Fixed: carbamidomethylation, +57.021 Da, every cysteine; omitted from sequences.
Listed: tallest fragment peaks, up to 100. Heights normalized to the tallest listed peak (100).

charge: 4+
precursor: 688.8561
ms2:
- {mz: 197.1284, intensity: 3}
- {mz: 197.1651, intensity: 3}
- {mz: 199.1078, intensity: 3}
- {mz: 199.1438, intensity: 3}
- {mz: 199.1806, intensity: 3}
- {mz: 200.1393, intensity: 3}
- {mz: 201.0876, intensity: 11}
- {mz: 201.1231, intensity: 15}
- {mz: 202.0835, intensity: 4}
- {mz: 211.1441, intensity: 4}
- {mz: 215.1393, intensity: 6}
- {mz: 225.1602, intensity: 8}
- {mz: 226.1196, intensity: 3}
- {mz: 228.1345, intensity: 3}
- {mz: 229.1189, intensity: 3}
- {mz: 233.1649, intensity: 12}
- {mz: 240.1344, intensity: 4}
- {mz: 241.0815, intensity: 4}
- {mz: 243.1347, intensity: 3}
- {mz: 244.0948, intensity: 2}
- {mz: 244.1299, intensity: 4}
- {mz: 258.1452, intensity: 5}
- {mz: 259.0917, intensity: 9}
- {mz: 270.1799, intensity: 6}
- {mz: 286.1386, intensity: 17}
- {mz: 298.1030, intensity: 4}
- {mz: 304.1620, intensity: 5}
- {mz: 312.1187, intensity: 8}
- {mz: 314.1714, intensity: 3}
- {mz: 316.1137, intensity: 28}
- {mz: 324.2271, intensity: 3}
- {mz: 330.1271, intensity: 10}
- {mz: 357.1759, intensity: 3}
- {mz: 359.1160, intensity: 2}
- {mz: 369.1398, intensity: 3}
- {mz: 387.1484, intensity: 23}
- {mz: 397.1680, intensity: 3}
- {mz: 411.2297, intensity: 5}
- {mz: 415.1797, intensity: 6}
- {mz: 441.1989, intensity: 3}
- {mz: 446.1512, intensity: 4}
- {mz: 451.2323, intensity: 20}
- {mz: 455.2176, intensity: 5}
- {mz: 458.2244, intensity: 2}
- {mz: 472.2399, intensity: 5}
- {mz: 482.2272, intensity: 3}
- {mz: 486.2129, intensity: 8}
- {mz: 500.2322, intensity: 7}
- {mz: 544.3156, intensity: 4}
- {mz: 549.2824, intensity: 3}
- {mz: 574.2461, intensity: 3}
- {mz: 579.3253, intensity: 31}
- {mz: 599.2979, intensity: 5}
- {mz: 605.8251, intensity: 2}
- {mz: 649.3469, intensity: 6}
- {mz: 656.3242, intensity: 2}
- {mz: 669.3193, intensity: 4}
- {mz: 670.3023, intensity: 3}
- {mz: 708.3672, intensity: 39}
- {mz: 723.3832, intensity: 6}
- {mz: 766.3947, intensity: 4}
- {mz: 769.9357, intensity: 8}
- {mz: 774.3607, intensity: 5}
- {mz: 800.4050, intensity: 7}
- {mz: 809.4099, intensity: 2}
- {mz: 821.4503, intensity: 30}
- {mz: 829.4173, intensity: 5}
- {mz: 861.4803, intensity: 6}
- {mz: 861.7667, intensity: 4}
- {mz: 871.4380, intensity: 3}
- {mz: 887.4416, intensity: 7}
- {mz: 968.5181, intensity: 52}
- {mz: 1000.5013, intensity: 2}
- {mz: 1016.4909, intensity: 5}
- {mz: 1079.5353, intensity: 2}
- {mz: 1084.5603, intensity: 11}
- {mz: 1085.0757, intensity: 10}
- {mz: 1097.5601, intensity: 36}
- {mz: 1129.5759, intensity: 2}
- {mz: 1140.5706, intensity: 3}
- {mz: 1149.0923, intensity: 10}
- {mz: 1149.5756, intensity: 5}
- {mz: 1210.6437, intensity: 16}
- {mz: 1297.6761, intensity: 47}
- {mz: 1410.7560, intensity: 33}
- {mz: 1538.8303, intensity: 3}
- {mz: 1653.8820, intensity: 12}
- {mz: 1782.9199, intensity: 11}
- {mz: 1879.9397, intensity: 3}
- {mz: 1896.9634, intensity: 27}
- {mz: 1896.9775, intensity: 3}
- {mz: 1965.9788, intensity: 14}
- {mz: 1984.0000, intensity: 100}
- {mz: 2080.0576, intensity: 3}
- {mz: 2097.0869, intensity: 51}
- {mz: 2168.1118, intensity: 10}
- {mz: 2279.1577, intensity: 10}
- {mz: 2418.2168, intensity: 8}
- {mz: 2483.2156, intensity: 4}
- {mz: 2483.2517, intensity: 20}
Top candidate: AVVGEEALSNEDKLSLEFLEKFER [very high]
Chemical formula: C122H194N30O42 | Error: -0.5 ppm | Backbone bonds with an ion: 20 of 23
Assignments: internal VV at 199.1438; internal EA at 201.0876; internal LS at 201.1231; internal SN at 202.0835; internal LE-CO at 215.1393; y3++ at 226.1196; internal EK-H2O at 240.1344; internal EE-H2O at 241.0815; internal LE at 243.1347; internal NE at 244.0948; internal DK at 244.1299; internal EK at 258.1452; internal EE at 259.0917; b3 at 270.1799; internal VGE at 286.1386; internal GEE-H2O at 298.1030; y2 at 304.1620; internal EEA-H2O at 312.1187; internal EAL at 314.1714; internal GEE at 316.1137; internal EEA at 330.1271; internal GEEA at 387.1484; y6++ at 411.2297; internal VGEE at 415.1797; internal SNED at 446.1512; y3 at 451.2323; y8++ at 549.2824; y4 at 579.3253; y9++ at 605.8251; y10++ at 649.3469; b7 at 656.3242; y5 at 708.3672; y18+++ at 723.3832; y19+++ at 766.3947; y12++ at 769.9357; y20+++ at 809.4099; y6 at 821.4503; y7 at 968.5181; y8-H2O at 1079.5353; y18++ at 1084.5603; y8 at 1097.5601; y19-NH3++ at 1140.5706; y19++ at 1149.0923; y9 at 1210.6437; y10 at 1297.6761; y11 at 1410.7560; y12 at 1538.8303; y13 at 1653.8820; y14 at 1782.9199; y15-NH3 at 1879.9397; y15 at 1896.9634; y16-H2O at 1965.9788; y16 at 1984.0000; y17-NH3 at 2080.0576; y17 at 2097.0869; y18 at 2168.1118; y19-H2O at 2279.1577; y21 at 2483.2156

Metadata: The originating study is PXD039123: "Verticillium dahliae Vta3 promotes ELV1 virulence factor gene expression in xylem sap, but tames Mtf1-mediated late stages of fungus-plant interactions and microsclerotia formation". Sampled organism(s): Verticillium dahliae JR2. Recorded for this sample: strain: JR2; material: mycelium; medium: potato dextrose medium; time: 5 days growth; extract: GFP-Trap pull-down eluate. Digestion enzyme: trypsin. Instrument = Q Exactive HF. Peaks come from MaxQuant's processed lists, in which most multiply charged fragments are given as 1+.